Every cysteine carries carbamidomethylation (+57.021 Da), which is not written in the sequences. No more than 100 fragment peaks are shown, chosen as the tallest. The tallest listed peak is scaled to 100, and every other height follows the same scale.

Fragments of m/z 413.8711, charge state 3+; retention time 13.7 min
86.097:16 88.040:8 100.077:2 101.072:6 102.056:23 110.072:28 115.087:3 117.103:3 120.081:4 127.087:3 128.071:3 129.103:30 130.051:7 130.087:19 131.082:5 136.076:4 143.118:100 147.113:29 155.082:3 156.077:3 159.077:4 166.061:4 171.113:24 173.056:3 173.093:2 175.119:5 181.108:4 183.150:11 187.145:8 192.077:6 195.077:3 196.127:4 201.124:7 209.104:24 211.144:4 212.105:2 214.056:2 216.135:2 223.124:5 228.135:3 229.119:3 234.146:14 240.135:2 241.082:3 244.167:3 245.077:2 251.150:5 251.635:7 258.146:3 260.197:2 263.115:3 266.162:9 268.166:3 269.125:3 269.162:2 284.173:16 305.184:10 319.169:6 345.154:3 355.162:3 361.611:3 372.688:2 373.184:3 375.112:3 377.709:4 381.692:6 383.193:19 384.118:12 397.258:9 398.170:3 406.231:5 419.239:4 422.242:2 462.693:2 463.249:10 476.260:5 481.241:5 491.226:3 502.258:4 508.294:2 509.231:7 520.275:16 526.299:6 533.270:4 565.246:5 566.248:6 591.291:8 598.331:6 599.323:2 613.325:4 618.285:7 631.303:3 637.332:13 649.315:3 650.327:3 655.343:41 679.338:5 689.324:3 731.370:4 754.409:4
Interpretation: AHPLGDEGGTASK
P(correct): 99%
Modifications: none
Formula: C51H82N16O20
Protein match: UPF0488 protein C8orf33 (C8orf33, Q9H7E9)
Location: 57-69
Protein's organism: Homo sapiens
Precursor neutral mass: 1238.591 Da
Fragment annotation: {"86.097": "imm. L/I", "88.040": "imm. D", "102.056": "imm. E", "110.072": "imm. H", "129.103": "y1-H2O", "130.087": "y1-NH3", "147.113": "y1", "181.108": "a2", "209.104": "b2", "216.135": "y2-H2O", "223.124": "y5-H2O++", "234.146": "y2", "251.635": "y6-H2O++", "268.166": "internal PLG", "305.184": "y3", "383.193": "internal PLGD", "406.231": "y4", "419.239": "b4", "463.249": "y5", "476.260": "b5", "502.258": "y6-H2O", "520.275": "y6", "591.291": "b6", "631.303": "y7-H2O", "649.315": "y7"}

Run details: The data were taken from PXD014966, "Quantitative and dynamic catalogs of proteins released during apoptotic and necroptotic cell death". Sample: Homo sapiens. Recorded for this sample: time: 7 h; method: label-free. Digestion protease: trypsin. Fragmentation was carried out by HCD.